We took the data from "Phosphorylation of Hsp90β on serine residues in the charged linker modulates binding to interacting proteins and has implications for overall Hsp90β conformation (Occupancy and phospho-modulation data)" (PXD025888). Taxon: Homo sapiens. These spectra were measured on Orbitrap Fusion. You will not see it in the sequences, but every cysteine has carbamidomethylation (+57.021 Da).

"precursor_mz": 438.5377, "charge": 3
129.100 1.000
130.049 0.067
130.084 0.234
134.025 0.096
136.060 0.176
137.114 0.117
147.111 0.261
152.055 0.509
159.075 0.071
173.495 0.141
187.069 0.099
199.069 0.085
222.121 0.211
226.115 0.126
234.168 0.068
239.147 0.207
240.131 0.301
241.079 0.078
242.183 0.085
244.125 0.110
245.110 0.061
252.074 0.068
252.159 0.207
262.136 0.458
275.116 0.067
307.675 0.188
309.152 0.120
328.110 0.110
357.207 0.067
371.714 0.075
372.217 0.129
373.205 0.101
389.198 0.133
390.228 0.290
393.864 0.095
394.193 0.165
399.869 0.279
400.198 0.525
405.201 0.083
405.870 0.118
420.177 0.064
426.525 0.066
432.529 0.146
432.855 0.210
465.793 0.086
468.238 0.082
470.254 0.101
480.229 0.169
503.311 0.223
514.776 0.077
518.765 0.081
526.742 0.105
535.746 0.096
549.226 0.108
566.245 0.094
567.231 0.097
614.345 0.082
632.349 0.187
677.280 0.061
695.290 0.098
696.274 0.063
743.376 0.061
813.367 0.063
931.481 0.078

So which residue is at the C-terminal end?
Lysine, K.

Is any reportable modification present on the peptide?
Yes (phosphorylation on S3).

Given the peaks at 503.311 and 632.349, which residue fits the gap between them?
With a residue mass of 129.043, glutamate (E) matches the gap of 129.038.

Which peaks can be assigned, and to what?
y1-H2O = 129.10, y1-NH3 = 130.08, y1 = 147.11, b2-H2O = 239.15, b2-NH3 = 240.13, y2-H2O = 244.13, y2-NH3 = 245.11, y4^2+ = 252.16, y2 = 262.14, y5-H2O^2+ = 307.68, int LKD = 357.21, y3-H2O = 372.22, y3-NH3 = 373.21, y3 = 390.23, precursor-H3PO4^3+ = 405.87, precursor-H2O^3+ = 432.53, precursor-NH3^3+ = 432.86, y8-H3PO4^2+ = 480.23, y4 = 503.31, y5-H2O = 614.35, y5 = 632.35, y6-H2O = 743.38

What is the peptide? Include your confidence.
QKS(ph)EEELKDK 99%

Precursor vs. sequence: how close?
Calculated m/z: 438.5377; error: +0.1 ppm.

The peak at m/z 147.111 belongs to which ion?
The m/z 147.111 peak is y1, meaning the last residue (K), charge 1+.

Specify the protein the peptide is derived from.
Small kinetochore-associated protein (KNSTRN, Q9Y448), residues 169 to 178.